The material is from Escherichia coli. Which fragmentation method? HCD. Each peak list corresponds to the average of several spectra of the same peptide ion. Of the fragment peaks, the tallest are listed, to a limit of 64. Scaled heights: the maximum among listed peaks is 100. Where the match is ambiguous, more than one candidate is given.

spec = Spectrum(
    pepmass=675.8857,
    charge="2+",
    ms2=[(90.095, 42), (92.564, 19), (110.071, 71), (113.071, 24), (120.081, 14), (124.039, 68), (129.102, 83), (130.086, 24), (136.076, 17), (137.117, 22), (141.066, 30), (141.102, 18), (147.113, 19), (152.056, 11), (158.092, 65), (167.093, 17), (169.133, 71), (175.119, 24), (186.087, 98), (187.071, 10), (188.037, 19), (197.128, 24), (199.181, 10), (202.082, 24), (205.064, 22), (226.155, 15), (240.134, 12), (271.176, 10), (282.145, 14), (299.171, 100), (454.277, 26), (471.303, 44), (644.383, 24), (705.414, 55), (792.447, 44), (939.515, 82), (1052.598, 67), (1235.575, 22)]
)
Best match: NAIIFSPHPRAK (very strong, 99%)
PTMs: none | Formula: C62H99N19O15 | Calculated monoisotopic mass: 1349.7568 Da | Share of listed intensity explained: 60% | Bonds covered: 7 of 11 | Source protein: Bifunctional aldehyde-alcohol dehydrogenase AdhE (adhE, P0A9Q7) | Residues: 132-143 | Protein's organism: Escherichia coli | Residues the ladder does not order: N1-A2, P7-H8, P9-A11
Explained peaks:
110.071 → imm. H
120.081 → imm. F
129.102 → y1-H2O
130.086 → y1-NH3
147.113 → y1
158.092 → a2
186.087 → b2
271.176 → a3
282.145 → b3-NH3
299.171 → b3
454.277 → y4-NH3
471.303 → y4
705.414 → y6
792.447 → y7
939.515 → y8
1052.598 → y9